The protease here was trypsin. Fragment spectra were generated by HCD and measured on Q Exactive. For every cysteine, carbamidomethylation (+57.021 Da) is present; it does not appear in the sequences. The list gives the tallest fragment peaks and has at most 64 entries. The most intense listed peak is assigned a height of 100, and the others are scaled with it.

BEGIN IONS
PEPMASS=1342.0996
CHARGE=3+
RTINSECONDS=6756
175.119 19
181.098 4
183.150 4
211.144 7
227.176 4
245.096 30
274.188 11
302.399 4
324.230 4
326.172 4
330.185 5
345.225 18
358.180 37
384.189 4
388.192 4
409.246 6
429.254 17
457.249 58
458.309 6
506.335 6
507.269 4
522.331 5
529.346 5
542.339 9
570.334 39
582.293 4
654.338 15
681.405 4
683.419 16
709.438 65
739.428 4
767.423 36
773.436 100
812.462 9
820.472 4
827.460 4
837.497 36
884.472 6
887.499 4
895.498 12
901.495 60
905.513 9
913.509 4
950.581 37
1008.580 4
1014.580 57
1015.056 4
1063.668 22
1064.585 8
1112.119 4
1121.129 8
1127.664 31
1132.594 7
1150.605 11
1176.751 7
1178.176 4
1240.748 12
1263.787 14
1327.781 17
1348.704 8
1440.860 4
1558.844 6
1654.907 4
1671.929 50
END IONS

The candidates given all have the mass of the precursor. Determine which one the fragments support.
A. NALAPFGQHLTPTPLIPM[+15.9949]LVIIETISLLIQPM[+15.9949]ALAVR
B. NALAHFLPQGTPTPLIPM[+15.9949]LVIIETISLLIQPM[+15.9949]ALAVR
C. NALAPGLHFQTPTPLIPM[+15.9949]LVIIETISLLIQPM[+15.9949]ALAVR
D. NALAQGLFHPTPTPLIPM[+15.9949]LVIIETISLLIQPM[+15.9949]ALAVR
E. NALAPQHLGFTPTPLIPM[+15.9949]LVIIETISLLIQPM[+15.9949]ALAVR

NALAHFLPQGTPTPLIPM[+15.9949]LVIIETISLLIQPM[+15.9949]ALAVR, choice B. b and y ions matched in the spectrum: 19 for A, 22 for B, 19 for C, 19 for D and 19 for E.

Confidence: very high, 99%
Interpreted peaks: 773.44 is y7; 709.44 is y7-CH4SO; 901.50 is y8; 457.25 is internal PM[+15.9949]LV; 1014.58 is y9; 1671.93 is b16; 570.33 is internal PM[+15.9949]LVI; 358.18 is internal IPM[+15.9949]; 950.58 is y9-CH4SO; 767.42 is b7; 837.50 is y8-CH4SO; 1127.66 is y10; 245.10 is internal PM[+15.9949]; 1063.67 is y10-CH4SO; 175.12 is y1; 345.23 is y3; 1327.78 is y12; 683.42 is internal PM[+15.9949]LVII; 654.34 is b6; 1263.79 is y12-CH4SO; 1240.75 is y11; 1150.61 is b11; 274.19 is y2; 1121.13 is b21++; 1348.70 is b13; 1064.59 is b20++; 211.14 is internal LP; 1132.59 is b11-H2O; 1176.75 is y11-CH4SO; 409.25 is internal PTPL; 1558.84 is b15; 458.31 is y4; 884.47 is y8-NH3; 529.35 is y5; 330.19 is y6-NH3++; 522.33 is internal PTPLI; 183.15 is internal LP-CO; 227.18 is internal LI; 507.27 is b5; 1654.91 is b16-NH3; 739.43 is a7; 1440.86 is y13; 681.41 is internal PLIPM[+15.9949]L; 384.19 is internal PQGT; 1112.12 is b21-H2O++; 324.23 is internal PLI; 827.46 is b16-H2O++; 1015.06 is b19++; 582.29 is internal PQGTPT